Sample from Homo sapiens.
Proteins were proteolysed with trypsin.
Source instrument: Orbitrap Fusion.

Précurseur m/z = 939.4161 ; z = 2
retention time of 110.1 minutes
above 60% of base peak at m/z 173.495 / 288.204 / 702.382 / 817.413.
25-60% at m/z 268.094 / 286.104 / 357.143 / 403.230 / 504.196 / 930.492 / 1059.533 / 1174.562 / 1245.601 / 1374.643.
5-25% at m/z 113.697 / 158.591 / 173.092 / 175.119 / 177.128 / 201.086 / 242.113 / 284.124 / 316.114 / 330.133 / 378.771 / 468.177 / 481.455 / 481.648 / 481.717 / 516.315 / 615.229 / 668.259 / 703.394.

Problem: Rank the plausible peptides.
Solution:
1) DSTAEEADELDGEIDLR (confidence 99%)

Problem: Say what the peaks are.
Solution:
288.204	y2
702.382	y6
817.413	y7
930.492	y8
286.104	b3-H2O
1174.562	y10
1059.533	y9
1245.601	y11
403.230	y3
1374.643	y12
504.196	b5
357.143	b4-H2O
516.315	y4
330.133	internal-AEE
615.229	b6-H2O
201.086	internal-AE
173.092	internal-TA
175.119	y1
316.114	internal-EAD

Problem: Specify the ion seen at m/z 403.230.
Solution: m/z 403.230 is assigned as y3, that is, the last 3 residues (DLR), charge 1+.

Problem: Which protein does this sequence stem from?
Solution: TRIO and F-actin-binding protein (TRIOBP, Q9H2D6), residues 1824 to 1840.

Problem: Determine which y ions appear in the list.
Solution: y1, y2, y3, y4, y6, y7, y8, y9, y10, y11 and y12.

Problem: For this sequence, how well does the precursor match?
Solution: +0.1 ppm, based on a calculated m/z of 939.4160.